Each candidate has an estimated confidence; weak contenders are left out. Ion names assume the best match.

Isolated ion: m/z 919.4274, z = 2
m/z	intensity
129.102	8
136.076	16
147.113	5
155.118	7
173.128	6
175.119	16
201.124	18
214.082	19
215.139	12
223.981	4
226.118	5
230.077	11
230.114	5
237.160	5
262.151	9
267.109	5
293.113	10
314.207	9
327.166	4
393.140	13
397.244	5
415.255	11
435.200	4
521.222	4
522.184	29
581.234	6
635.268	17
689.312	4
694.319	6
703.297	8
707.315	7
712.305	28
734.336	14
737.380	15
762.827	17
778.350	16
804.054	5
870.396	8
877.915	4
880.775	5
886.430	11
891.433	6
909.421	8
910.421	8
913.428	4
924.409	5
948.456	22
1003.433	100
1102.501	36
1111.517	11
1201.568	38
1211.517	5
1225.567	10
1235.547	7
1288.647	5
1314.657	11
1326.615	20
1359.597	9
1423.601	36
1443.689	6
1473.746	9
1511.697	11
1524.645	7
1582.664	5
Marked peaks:
175.119,y1
435.200,y3
707.315,y6
778.350,y7
891.433,y8
948.456,y9
1111.517,y10
1225.567,y11
1326.615,y12
1511.697,y14
214.082,b2
327.166,b3
689.312,y6-H2O
910.421,precursor-H2O(2+)
136.076,imm(Y)
Candidates, best first:
  [+42.0106]-GNIGQTNYGLANSAMER, 85%
PTMs: acetylation on the N-terminus | Monoisotopic mass: 1836.8425 Da | Mass error: -1.2 ppm | Explained intensity: 22% | Protein match: Fatty acid synthase (FASN1, B7Z001) | Location: 2056-2072 | Protein's organism: Drosophila melanogaster | Order not shown by the fragments: G1-N2, G4-Q5, N12-A14, M15-E16

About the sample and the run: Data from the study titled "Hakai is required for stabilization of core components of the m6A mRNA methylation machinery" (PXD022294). Organism(s): Drosophila melanogaster. Sample conditions: strain: S2R+; material: cells; genotype: control knockdown (lacZ dsRNA). Enzyme: trypsin. For these measurements the instrument was Q Exactive Plus and fragmentation was done by HCD.